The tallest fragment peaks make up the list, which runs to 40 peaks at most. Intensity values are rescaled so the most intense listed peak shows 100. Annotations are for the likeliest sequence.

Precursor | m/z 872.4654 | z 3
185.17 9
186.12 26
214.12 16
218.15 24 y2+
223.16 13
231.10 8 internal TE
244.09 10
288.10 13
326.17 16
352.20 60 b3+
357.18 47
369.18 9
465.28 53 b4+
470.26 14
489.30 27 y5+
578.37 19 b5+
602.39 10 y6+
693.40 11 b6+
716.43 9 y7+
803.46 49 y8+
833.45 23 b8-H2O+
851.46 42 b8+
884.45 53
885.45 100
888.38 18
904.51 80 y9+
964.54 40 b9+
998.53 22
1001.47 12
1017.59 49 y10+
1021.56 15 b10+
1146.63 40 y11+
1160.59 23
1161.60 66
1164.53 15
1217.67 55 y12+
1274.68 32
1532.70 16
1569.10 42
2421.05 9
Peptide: TLHIIDTGIGM[+15.9949]TEAELTSNLGTIAK [90%]
Calculated monoisotopic mass: 2614.3524 Da
Precursor mass error: +8.4 ppm
Explained intensity: 51%
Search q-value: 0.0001
Apparently also in the isolation window: LDQLIYIPLPDEASR, 2+, precursor 871.97. Ions: b3+ 357.18, b4+ 470.26, y8+ 884.45, y10+ 1160.59

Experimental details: Sampled organism(s): Schistosoma mansoni. Sample details: material: esophageal fragment; time: adult, 45 days after mouse infection. The proteins had been digested by trypsin.